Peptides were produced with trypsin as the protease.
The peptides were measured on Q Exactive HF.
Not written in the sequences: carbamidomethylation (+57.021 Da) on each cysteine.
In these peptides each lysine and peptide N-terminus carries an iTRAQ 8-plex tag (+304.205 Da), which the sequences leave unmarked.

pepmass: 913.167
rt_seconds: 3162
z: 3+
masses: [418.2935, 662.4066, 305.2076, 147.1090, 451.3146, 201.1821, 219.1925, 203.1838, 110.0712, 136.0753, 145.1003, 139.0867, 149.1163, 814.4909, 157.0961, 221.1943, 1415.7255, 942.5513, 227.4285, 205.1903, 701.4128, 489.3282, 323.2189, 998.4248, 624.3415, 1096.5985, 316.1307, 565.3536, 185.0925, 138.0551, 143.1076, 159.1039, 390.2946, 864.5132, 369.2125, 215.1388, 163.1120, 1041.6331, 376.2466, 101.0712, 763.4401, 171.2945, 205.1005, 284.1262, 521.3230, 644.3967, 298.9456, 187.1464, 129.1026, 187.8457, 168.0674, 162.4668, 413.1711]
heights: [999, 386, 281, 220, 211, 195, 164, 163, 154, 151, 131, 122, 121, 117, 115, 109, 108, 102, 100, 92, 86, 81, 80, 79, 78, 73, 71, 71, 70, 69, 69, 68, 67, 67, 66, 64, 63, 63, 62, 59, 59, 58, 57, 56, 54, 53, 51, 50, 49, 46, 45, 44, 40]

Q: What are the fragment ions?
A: Q immonium 101.0712 | a1 390.2946 | b1 418.2935 | y1 451.3146 | y2 565.3536 | b3 644.3967 | y3 662.4066 | b4 701.4128 | b5 814.4909 | y5 864.5132 | b6 942.5513 | b7 1041.6331 | y7 1096.5985 | b11 1415.7255

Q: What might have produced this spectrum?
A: IPEGIQVDSDGLITMTTPNK [0.99]

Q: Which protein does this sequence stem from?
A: Elongation factor-like GTPase 1 (EFL1, A0A452DMW8), residues 728 to 747; it is shared, with other genes numbering 1.

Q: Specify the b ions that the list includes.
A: b1, b3, b4, b5, b6, b7 and b11.

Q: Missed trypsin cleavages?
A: It has none.

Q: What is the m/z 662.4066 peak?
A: Assignment for m/z 662.4066: y3, i.e. the last 3 residues (PNK), charge 1+.